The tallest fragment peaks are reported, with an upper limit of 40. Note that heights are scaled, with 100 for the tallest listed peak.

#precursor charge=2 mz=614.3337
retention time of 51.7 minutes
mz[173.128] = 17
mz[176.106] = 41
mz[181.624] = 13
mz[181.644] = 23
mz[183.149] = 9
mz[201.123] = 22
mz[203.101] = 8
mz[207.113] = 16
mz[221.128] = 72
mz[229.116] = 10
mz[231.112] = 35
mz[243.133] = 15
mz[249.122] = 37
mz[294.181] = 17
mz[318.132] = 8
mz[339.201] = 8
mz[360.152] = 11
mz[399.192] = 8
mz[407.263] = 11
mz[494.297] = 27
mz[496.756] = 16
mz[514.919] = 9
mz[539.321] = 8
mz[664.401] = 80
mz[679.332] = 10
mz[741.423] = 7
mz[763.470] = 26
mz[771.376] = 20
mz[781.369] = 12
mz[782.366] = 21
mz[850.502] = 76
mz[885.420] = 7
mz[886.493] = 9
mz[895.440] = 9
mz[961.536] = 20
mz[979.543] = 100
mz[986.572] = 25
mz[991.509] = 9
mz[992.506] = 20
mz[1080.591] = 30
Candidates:
#1 FTESVGLSLFK - 99%
Modified residues: none | Calculated mass: 1226.6547 Da | Precursor mass error: -1.5 ppm | Protein match: Phospholipid-transporting ATPase NEO1 (NEO1, P40527) | Position in protein: 603-613 | Species: Saccharomyces cerevisiae | Residues whose order the peaks leave open: G6-L7, F10-K11
Fragment matches: 173.128 -> internal LS-28, 201.123 -> internal LS, 221.128 -> a2, 231.112 -> b2-18, 249.122 -> b2, 294.181 -> y2, 360.152 -> b3-18, 407.263 -> y3, 494.297 -> y4, 664.401 -> y6, 763.470 -> y7, 850.502 -> y8, 961.536 -> y9-18, 979.543 -> y9, 1080.591 -> y10

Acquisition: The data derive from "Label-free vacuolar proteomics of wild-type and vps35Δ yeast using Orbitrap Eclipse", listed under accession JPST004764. The sample was prepared from Saccharomyces cerevisiae. Experimental condition: strain: BY4741; material: isolated vacuoles; genotype: vps35 deletion; time: stationary phase. The peptides come from proteins digested with trypsin. Recorded with HCD fragmentation (instrument: Orbitrap Eclipse).